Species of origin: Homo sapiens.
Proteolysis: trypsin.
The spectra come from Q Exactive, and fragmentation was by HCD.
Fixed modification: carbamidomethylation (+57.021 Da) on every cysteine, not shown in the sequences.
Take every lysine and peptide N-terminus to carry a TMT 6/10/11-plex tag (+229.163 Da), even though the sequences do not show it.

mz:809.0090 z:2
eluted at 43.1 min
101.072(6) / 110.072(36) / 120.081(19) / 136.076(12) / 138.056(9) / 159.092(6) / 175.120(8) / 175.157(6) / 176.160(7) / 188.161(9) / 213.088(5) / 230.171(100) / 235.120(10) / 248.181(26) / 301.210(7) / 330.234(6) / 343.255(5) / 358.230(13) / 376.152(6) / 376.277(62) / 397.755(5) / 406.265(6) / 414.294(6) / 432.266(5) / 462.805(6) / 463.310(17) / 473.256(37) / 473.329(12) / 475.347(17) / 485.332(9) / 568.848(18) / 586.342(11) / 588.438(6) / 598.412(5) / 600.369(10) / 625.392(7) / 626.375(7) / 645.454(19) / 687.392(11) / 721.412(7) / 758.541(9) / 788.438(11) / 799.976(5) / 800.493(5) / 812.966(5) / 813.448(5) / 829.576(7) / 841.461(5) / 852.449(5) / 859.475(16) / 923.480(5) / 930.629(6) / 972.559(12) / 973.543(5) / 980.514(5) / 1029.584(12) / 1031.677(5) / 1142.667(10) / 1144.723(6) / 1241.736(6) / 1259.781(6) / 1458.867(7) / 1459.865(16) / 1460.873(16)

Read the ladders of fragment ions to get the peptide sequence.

Precursor m/z = 809.0090, charge = 2+, neutral mass = 1616.003 Da.

y series, C-terminal residue first, counted from water plus a proton (19.018):
y1 376.277: +357.259 = K(+229.16)
y2 475.347: +99.070 = V
y3 588.438: +113.091 = L/I
y4 645.454: +57.016 = G
y5 758.541: +113.087 = L/I
y6 829.576: +71.035 = A
y7 930.629: +101.053 = T
y8 1031.677: +101.048 = T
y10 1259.781: +228.104 = a gap consistent with D + L/I, or E + V, or M + P, or N + N
What is left from the last y ion to MH+: 357.23 = Q with the terminal +229.16

Here is the b series, read from the N-terminus and starting from a proton (1.007):
b1 358.230: +357.223 = Q with the terminal +229.16
b2 473.256: +115.026 = D
b3 586.342: +113.086 = L/I
b4 687.392: +101.050 = T
b5 788.438: +101.046 = T
b6 859.475: +71.037 = A
b7 972.559: +113.084 = L/I
b8 1029.584: +57.025 = G
b9 1142.667: +113.083 = L/I
b10 1241.736: +99.069 = V
Remaining mass between the last b ion and MH+ - H2O: 357.26 = K(+229.16)

Peptide match QDLTTALGLVK; calc. mass 1615.991 Da. These steps cannot tell L from I.

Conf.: near certain, 99%
Labelled peaks: Imm-Q at 101.072; tag ion at 230.171; a1 at 330.234; b1 at 358.230; y1 at 376.277; b2 at 473.256; y2 at 475.347; b3 at 586.342; y3 at 588.438; y4 at 645.454; b4 at 687.392; y5 at 758.541; b5 at 788.438; p-NH3^2+ at 800.493; y6 at 829.576; b6-H2O at 841.461; b6 at 859.475; y7 at 930.629; b7 at 972.559; b8 at 1029.584; y8 at 1031.677; b9 at 1142.667; b10 at 1241.736; y10 at 1259.781